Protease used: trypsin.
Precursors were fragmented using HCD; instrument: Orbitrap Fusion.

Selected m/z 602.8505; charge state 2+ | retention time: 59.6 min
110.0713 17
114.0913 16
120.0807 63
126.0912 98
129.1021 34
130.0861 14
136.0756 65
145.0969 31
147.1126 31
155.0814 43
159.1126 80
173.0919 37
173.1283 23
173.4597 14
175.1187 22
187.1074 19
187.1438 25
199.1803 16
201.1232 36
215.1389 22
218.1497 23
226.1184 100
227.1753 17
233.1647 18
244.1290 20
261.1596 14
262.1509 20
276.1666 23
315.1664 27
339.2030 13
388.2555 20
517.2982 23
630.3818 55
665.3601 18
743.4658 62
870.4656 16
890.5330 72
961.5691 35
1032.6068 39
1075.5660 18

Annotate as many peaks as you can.
y1 (147.11) | y2 (218.15) | y4 (388.26) | y5 (517.30) | y6 (630.38) | y7 (743.47) | y8 (890.53) | y9 (961.57) | y10 (1032.61) | b2 (173.09) | b3 (244.13) | b4 (315.17) | y1-H2O (129.10) | y1-NH3 (130.09) | y2-NH3 (201.12) | b2-H2O (155.08) | b3-H2O (226.12) | b9-H2O (870.47) | a2 (145.10) | internal LL-CO (199.18) | internal LL (227.18) | internal FL-CO (233.16) | internal FL (261.16) | imm(F) (120.08)

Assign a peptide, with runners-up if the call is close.
ATAAFLLEAVAK
Reliability: almost certain, 99%